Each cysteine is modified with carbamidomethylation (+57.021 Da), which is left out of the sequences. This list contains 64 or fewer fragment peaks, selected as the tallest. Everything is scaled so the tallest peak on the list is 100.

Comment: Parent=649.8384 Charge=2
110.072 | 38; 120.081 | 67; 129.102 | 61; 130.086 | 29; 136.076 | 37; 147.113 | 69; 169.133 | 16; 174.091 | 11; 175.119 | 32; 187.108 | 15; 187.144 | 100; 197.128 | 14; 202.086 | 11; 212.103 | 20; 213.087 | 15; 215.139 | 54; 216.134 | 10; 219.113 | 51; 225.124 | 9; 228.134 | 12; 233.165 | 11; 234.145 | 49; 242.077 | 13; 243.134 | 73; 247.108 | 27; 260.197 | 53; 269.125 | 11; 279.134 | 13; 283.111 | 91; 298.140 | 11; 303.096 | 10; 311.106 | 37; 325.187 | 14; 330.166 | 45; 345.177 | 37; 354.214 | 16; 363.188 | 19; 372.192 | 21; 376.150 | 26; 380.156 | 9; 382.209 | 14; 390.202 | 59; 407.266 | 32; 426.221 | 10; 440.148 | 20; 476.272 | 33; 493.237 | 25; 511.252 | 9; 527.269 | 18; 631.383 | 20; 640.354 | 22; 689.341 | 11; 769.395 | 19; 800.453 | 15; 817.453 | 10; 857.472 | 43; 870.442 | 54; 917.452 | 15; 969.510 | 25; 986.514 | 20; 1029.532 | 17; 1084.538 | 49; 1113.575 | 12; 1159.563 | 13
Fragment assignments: 175.12 (y1+ +R); 426.22 (y3+ +HN); 527.27 (y4+ +T); 640.35 (y5+ +L); 769.40 (y6+ +E); 870.44 (y7+ +T); 969.51 (y8+ +V); 1084.54 (y9+ +D); 215.14 (b2+ +TL); 330.17 (b3+ +D); 197.13 (b2-H2O+); 187.14 (a2+); 110.07 (imm H)
ID: TLDVTELTHNR 99%
Formula: C54H91N17O20 | Monoisotopic mass: 1297.6626 Da | Intensity explained: 26% | Bond coverage: 8 of 10 | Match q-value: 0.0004 | Neutral mass: 1297.662 Da | Cleavage: one end was not made by the enzyme | Order not fixed by the main ion series: T1-L2, H9-N10

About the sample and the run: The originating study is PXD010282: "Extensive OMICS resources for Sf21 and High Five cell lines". Species in the dataset: Spodoptera frugiperda and Trichoplusia ni. The digesting enzyme was trypsin. Processing: isotope clusters collapsed and converted to charge 1; other peaks left as measured.